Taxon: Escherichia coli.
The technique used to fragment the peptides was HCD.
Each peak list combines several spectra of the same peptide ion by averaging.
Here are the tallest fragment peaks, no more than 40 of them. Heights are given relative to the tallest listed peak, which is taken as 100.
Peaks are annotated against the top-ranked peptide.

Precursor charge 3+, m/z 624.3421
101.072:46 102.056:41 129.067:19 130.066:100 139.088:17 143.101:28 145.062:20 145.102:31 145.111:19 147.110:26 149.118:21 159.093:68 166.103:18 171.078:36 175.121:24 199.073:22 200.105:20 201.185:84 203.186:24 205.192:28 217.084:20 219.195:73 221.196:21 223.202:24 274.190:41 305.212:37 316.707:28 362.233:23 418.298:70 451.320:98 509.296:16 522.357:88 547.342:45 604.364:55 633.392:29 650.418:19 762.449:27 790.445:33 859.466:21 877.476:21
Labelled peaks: 451.320 is y1 | 522.357 is y2 | 650.418 is y3 | 418.298 is b1 | 547.342 is b2 | 604.364 is b3 | 790.445 is b4 | 877.476 is b5 | 633.392 is y3-NH3 | 859.466 is b5-H2O | 762.449 is a4 | 101.072 is immonium Q | 102.056 is immonium E | 159.093 is immonium W | 305.212 is intact tag
Peptide: [iTRAQ8plex]-LEGWSESGAQAK[iTRAQ8plex]
Probability correct: 99%
Competing matches: none found
Matched intensity: 47% | Cleavages seen: 8 of 11 | Stretches of unproven order: E6-A9